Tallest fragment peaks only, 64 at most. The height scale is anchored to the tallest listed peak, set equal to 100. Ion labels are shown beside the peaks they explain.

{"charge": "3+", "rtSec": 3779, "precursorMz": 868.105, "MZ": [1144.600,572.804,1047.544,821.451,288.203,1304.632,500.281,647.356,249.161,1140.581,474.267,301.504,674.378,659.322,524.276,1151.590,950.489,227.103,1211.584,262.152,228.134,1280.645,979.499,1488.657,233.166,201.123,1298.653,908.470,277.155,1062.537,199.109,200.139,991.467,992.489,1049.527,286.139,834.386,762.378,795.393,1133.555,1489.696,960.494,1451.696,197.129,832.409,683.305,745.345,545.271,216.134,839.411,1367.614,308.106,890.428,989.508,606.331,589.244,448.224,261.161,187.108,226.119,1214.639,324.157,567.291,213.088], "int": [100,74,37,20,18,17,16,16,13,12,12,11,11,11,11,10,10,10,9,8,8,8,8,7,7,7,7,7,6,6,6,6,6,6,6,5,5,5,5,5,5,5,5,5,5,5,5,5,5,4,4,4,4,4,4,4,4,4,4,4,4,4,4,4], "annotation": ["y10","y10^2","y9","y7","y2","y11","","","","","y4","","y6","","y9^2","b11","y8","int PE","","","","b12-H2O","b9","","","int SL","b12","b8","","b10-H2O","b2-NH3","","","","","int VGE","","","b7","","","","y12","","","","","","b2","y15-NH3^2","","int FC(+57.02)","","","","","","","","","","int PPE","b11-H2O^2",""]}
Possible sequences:
* SKIEYSSLATAFC(+57.02)PPEFTVGELR 99%
Modified residues: carbamidomethylation on C13
Elemental formula: C117H180N28O37S
Calculated mass: 2601.2785 Da
Share of listed intensity explained: 63%
Bonds covered: 13 of 22
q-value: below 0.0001
Source protein: NUDIX hydrolase (OGH68_27780, A0ABY6IGS0)
Taxon: Streptomyces peucetius
Precursor neutral mass: 2601.293 Da
Stretches of unproven order: S1-K2, I3-S7, T10-A11, T18-V19, G20-E21, L22-R23

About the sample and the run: The sample under study is from Streptomyces peucetius subsp. caesius. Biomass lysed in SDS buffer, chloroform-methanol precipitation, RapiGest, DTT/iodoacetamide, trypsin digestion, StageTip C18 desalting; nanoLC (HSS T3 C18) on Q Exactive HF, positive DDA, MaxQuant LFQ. For digestion, trypsin was used. How were the spectra acquired? On Q Exactive HF, using HCD.